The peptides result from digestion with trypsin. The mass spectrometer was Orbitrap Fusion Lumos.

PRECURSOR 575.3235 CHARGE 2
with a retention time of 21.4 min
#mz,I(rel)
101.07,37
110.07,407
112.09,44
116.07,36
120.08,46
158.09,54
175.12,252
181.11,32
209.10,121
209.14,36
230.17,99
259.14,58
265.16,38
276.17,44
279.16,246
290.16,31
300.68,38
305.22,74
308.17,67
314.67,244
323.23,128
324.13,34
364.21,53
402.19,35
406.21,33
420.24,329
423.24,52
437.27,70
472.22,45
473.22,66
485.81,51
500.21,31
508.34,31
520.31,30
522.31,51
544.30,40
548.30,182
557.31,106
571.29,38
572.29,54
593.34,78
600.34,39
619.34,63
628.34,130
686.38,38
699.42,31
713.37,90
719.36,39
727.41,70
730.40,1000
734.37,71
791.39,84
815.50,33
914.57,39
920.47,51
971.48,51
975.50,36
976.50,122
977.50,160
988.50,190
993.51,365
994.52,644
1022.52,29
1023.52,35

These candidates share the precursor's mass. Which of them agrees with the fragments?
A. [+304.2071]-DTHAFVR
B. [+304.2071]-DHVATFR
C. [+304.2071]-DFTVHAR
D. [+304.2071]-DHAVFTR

[+304.2071]-DHAVFTR, listed as D.

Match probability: 0.99
Explained peaks:
  175.12 y1
  276.17 y2
  423.24 y3
  522.31 y4
  593.34 y5
  730.40 y6
  420.24 b1
  557.31 b2
  628.34 b3
  727.41 b4
  364.21 b4++
  158.09 y1-NH3
  259.14 y2-NH3
  406.21 y3-NH3
  713.37 y6-NH3
  600.34 a3
  699.42 a4
  181.11 int(HA-CO)
  209.10 int(HA)
  308.17 int(HAV)
  110.07 imm H
  112.09 imm R-NH3
  120.08 imm F
  305.22 cleaved tag